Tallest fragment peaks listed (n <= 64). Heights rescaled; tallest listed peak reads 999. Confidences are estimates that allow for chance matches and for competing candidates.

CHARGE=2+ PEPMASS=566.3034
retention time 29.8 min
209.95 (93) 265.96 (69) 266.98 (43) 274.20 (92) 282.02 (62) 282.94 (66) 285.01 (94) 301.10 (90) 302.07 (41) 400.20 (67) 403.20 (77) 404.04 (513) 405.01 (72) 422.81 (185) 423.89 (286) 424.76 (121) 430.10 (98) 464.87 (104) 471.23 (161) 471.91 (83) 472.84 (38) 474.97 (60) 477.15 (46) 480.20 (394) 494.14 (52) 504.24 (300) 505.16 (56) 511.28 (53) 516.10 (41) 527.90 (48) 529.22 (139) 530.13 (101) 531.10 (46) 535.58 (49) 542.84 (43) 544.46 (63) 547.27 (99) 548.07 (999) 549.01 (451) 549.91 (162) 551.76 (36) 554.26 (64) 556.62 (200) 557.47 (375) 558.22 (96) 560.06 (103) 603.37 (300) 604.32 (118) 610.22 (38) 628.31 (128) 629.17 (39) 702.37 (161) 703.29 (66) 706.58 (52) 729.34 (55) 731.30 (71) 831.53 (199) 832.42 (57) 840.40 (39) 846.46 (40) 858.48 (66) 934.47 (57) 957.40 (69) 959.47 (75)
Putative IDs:
1. TAQEVVTEVR (99%)
Modifications: none
Monoisotopic mass: 1130.5932 Da
Precursor error: -0.8 ppm
Explained intensity: 40%
Fragment matches:
209.95 (93)[unassigned] 265.96 (69)[unassigned] 266.98 (43)[unassigned] 274.20 (92)[y(2)] 282.02 (62)[unassigned] 282.94 (66)[unassigned] 285.01 (94)[unassigned] 301.10 (90)[b(3)] 302.07 (41)[unassigned] 400.20 (67)[unassigned] 403.20 (77)[y(3)] 404.04 (513)[unassigned] 405.01 (72)[unassigned] 422.81 (185)[unassigned] 423.89 (286)[unassigned] 424.76 (121)[unassigned] 430.10 (98)[b(4)] 464.87 (104)[unassigned] 471.23 (161)[y(8)-H2O++] 471.91 (83)[unassigned] 472.84 (38)[unassigned] 474.97 (60)[unassigned] 477.15 (46)[unassigned] 480.20 (394)[y(8)++] 494.14 (52)[unassigned] 504.24 (300)[y(4)] 505.16 (56)[y(4) 13C] 511.28 (53)[b(5)-H2O] 516.10 (41)[unassigned] 527.90 (48)[unassigned] 529.22 (139)[b(5)] 530.13 (101)[unassigned] 531.10 (46)[unassigned] 535.58 (49)[unassigned] 542.84 (43)[unassigned] 544.46 (63)[unassigned] 547.27 (99)[unassigned] 548.07 (999)[unassigned] 549.01 (451)[unassigned] 549.91 (162)[unassigned] 551.76 (36)[unassigned] 554.26 (64)[unassigned] 556.62 (200)[unassigned] 557.47 (375)[parent-H2O++] 558.22 (96)[unassigned] 560.06 (103)[unassigned] 603.37 (300)[y(5)] 604.32 (118)[y(5) 13C] 610.22 (38)[b(6)-H2O] 628.31 (128)[b(6)] 629.17 (39)[b(6) 13C] 702.37 (161)[y(6)] 703.29 (66)[y(6) 13C] 706.58 (52)[unassigned] 729.34 (55)[b(7)] 731.30 (71)[unassigned] 831.53 (199)[y(7)] 832.42 (57)[y(7) 13C] 840.40 (39)[b(8)-H2O] 846.46 (40)[unassigned] 858.48 (66)[b(8)] 934.47 (57)[unassigned] 957.40 (69)[b(9)] 959.47 (75)[y(8)]

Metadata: The digestion used trypsin. Peptide fragmentation: CID. Fragment masses are of low resolution, good to about 0.5 m/z.